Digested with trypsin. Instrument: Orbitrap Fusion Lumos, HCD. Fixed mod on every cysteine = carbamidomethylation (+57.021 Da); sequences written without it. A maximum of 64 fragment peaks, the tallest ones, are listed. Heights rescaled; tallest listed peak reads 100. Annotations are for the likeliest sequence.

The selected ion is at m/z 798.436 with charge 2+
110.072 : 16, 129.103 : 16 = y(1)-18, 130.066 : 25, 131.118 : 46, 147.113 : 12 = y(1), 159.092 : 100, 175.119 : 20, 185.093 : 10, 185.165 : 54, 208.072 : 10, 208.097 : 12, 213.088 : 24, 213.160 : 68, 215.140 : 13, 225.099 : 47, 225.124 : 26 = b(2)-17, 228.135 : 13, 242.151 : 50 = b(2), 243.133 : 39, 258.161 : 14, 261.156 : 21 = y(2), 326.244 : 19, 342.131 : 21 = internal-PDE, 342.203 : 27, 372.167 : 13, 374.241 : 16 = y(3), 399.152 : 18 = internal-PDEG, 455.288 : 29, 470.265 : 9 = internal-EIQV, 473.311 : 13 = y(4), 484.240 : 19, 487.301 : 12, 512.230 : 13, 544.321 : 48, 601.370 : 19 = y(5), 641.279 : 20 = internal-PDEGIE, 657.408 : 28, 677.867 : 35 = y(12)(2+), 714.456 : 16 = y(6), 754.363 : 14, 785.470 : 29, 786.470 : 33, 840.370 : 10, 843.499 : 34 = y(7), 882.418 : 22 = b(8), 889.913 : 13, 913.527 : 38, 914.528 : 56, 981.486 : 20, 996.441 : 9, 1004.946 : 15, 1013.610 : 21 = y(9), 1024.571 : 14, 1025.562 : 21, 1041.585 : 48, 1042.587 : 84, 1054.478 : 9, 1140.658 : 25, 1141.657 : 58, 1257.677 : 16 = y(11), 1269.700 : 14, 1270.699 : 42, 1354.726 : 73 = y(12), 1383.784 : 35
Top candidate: LQPDEGIEIQVLNK, probability 99%
Elemental formula: C70H118N18O24 | Calculated mass: 1594.8566 Da | Bonds covered: 10 of 13 | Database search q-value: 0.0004 | Measured neutral mass: 1594.857 Da
Likely co-fragmented peptide: LVLEVQQQLGGGVVR, 2+, precursor 797.97. Ions: y(1) 175.119, b(2) 213.160, b(3) 326.244, b(4) 455.288, y(5) 487.301, y(6) 544.321, y(7) 657.408, y(8) 785.470, y(9) 913.527, y(10) 1041.585, y(11) 1140.658, y(12) 1269.700